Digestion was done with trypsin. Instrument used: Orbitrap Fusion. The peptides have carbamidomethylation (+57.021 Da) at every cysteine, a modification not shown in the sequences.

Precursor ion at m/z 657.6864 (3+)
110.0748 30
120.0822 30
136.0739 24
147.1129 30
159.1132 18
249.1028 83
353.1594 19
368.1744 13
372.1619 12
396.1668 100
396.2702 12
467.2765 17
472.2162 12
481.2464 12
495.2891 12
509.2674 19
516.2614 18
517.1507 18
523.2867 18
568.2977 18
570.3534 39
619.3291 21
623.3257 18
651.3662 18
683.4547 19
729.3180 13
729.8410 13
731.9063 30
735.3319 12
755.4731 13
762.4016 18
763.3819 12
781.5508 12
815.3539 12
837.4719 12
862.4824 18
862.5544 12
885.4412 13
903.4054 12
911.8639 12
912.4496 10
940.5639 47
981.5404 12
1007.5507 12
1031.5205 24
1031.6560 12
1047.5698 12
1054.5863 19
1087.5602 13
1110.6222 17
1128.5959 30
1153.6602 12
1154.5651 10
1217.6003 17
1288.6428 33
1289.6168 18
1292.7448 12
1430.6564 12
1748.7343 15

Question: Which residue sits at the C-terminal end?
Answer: The residue is lysine (K).

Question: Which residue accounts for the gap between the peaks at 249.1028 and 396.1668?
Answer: The peaks are 147.0640 apart, matching phenylalanine (F) with residue mass 147.0684.

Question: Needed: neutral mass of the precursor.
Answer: 1970.037 Da, calculated as (m/z − 1.00728) × 3.

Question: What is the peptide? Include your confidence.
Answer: (pyro)-QHFLGLTHNWAIGPGVLK (99%)

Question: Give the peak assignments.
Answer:
396.1668: b3
249.1028: b2
940.5639: y9
570.3534: y6
1288.6428: b11
110.0748: imm. H
120.0822: imm. F
147.1129: y1
731.9063: y14^2
1031.5205: b9
353.1594: THN internal
683.4547: y7
1054.5863: y10
516.2614: b9^2
762.4016: b7-H2O
1217.6003: b10
368.1744: a3
763.3819: b7-NH3